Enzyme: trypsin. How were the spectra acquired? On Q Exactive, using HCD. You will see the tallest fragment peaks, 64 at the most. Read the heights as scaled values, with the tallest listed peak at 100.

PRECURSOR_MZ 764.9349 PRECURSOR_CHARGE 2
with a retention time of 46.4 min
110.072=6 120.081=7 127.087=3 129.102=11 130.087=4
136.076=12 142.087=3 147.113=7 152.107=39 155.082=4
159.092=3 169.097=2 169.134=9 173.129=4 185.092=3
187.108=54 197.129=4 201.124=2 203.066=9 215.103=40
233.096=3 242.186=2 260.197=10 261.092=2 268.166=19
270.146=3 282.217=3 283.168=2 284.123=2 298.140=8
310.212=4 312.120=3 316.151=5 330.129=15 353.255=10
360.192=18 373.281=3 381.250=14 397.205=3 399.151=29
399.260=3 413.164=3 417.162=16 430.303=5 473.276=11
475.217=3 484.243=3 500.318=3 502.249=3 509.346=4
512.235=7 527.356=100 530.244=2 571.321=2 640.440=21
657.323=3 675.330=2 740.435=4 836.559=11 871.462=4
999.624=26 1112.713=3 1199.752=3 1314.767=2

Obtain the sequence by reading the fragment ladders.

The precursor m/z of 764.9349 at charge 2+ translates to a neutral mass of 1527.855 Da.

The y series is read from the C-terminus and starts from water plus a proton (19.018):
y1 147.113: +128.095 = K
y2 260.197: +113.084 = L/I
y3 373.281: +113.084 = L/I
y4 430.303: +57.022 = G
y5 527.356: +97.053 = P
y6 640.440: +113.084 = L/I
y ion 836.559: +196.119 = tentatively P + V, order unknown
y ion 999.624: +163.065 = Y
y ion 1112.713: +113.089 = L/I
y ion 1314.767: +202.054 = tentatively D + S, order unknown
From the last y ion up to MH+: 214.10 = tentatively D + V, order unknown

The b ions, taken from the N-terminus, build up from a proton (1.007):
b2 215.103: +214.096 = tentatively D + V, order unknown
b3 330.129: +115.026 = D
b4 417.162: +87.033 = S
b5 530.244: +113.082 = L/I

Putting the steps together: [gap 214.096]DSLY[gap 196.119]LPGLLK. This is not a full sequence. Read L as L or I.

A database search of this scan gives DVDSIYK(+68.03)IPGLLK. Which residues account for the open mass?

Gap 214.096 -> DV (214.095)
Gap 196.119 -> K(+68.03) (196.121)
Total: 1527.855 Da calculated, 1527.855 Da from the precursor.

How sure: 99%
Ions assigned: y5 at 527.36, a2 at 187.11, b2 at 215.10, b4-H2O at 399.15, y8 at 999.62, y6 at 640.44, int IPG at 268.17, int YK(+68.03) at 360.19, b4 at 417.16, b3 at 330.13, int IPGL at 381.25, imm(Y) at 136.08, int IYK(+68.03) at 473.28, y7 at 836.56, y1-H2O at 129.10, y2 at 260.20, int DS at 203.07, int DSI-H2O at 298.14, b5-H2O at 512.24, y1 at 147.11, y4 at 430.30, int DSI at 316.15, int PG at 155.08, int SI-CO at 173.13, y1-NH3 at 130.09, int K(+68.03)I at 310.21, b3-H2O at 312.12, y3 at 373.28, y8²⁺ at 500.32, int PG-CO at 127.09, y9 at 1112.71, a5 at 502.25, int K(+68.03)I-CO at 282.22, b5 at 530.24, y11 at 1314.77, y2-H2O at 242.19, int SI at 201.12